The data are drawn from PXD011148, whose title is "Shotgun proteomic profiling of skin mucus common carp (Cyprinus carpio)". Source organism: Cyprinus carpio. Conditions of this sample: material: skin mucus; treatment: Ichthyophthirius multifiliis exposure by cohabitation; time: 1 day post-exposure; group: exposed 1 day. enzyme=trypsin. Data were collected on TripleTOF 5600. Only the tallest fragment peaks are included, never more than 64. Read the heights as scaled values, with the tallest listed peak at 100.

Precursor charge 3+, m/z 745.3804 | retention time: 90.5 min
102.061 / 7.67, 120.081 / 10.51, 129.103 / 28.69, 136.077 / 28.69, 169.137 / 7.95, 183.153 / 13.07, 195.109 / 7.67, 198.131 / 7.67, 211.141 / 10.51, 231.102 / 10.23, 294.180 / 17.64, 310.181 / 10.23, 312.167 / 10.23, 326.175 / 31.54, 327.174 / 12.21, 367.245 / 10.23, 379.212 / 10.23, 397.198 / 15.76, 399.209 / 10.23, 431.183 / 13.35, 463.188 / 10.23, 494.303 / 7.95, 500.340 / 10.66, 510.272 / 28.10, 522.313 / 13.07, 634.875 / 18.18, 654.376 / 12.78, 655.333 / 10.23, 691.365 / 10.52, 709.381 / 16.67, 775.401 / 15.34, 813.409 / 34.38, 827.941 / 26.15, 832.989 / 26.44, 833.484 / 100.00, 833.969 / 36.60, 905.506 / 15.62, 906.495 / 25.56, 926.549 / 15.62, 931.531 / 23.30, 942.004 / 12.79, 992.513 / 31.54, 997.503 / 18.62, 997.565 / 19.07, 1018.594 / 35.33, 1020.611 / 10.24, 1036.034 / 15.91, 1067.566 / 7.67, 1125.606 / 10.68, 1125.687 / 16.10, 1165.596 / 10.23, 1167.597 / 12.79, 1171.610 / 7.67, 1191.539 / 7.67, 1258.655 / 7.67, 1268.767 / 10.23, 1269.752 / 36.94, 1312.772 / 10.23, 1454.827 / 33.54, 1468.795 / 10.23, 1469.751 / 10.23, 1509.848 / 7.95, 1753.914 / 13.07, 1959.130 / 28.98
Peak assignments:
813.409 y7
992.513 y18++
129.103 y1-H2O
136.077 imm(Y)
827.941 y15++
1036.034 y19++
1753.914 y16
942.004 y17++
310.181 y2
463.188 b4-H2O
1468.795 y13
Call: YSTEVSVDEVKALASLMTYK
P(correct): 0.90
PTMs: none
Elemental formula: C99H160N22O34S
Matched intensity: 20%
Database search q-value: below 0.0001
Precursor neutral mass: 2233.119 Da